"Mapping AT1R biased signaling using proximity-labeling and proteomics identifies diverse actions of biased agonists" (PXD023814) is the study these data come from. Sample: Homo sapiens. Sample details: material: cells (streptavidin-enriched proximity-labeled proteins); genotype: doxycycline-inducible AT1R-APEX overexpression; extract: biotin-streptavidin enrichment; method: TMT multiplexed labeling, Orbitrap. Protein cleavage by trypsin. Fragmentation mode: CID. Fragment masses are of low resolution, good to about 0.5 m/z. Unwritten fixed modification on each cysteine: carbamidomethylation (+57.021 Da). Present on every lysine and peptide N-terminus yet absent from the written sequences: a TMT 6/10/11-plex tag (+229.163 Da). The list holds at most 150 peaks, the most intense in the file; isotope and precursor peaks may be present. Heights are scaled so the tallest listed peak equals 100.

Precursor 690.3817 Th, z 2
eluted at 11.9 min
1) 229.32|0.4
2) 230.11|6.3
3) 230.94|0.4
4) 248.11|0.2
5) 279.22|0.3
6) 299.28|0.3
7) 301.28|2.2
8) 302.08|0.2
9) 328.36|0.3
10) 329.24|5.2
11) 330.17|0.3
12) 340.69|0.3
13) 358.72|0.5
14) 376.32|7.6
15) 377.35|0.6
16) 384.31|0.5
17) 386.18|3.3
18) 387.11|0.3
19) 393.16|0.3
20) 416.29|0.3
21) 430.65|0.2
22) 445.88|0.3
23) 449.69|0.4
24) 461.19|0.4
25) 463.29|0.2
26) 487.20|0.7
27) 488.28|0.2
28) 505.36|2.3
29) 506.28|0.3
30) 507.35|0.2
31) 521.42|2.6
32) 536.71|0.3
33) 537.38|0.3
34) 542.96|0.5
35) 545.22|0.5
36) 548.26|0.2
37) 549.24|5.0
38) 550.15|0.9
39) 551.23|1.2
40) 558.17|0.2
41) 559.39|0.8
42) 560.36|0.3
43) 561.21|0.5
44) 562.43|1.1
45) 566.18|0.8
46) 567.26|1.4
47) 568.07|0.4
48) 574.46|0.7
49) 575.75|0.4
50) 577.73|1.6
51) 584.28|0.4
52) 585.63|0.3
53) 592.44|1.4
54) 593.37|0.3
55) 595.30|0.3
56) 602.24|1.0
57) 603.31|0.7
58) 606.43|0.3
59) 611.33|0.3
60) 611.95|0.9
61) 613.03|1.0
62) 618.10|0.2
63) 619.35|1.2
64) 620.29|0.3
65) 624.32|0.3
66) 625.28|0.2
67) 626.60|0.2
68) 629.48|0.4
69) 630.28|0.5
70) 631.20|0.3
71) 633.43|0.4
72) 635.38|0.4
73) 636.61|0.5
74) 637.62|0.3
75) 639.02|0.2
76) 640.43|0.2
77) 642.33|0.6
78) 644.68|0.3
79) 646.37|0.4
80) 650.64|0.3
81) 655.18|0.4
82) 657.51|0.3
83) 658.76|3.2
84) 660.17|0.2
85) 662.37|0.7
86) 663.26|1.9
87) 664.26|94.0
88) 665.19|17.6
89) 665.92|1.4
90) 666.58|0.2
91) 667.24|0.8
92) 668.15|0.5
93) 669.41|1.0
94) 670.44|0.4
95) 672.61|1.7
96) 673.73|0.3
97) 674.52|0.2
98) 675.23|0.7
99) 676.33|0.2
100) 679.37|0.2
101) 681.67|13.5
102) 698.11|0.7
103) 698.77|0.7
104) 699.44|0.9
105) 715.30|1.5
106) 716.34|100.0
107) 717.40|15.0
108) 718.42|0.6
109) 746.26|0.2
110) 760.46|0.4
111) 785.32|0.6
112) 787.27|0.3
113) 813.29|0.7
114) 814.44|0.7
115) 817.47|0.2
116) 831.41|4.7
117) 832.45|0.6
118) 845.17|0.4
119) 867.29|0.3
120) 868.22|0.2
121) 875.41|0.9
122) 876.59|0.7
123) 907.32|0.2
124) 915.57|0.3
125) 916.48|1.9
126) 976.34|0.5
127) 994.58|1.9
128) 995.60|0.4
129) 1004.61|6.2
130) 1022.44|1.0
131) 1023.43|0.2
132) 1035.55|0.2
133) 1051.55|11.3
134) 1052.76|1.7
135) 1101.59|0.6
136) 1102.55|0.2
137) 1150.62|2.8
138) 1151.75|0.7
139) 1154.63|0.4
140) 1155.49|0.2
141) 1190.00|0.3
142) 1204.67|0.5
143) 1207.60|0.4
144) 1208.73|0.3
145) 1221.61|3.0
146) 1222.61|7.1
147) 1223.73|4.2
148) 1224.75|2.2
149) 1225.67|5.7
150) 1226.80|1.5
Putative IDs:
* VGYDPNEK, firm
Modifications: only the fixed ones | Calculated monoisotopic mass: 1378.7498 Da | Cleavages seen: 6 of 7 | From protein: Propionyl-CoA carboxylase alpha chain, mitochondrial (PCCA, P05165) | Location: 54-61 | Precursor neutral mass: 1378.749 Da | Cleavage: one end was not made by the enzyme
Peak assignments: y1 (376.32), y2 (505.36), y4 (716.34), y5 (831.41), y7 (1051.55), b1 (329.24), b2 (386.18), b3 (549.24), b4 (664.26), b7 (1004.61), a1 (301.28), a3 (521.42), p-18(2+) (681.67), y1 13C (377.35), b2 13C (387.11), y2 13C (506.28), b3 13C (550.15), b4 13C (665.19), y4 13C (717.40), y5 13C (832.45)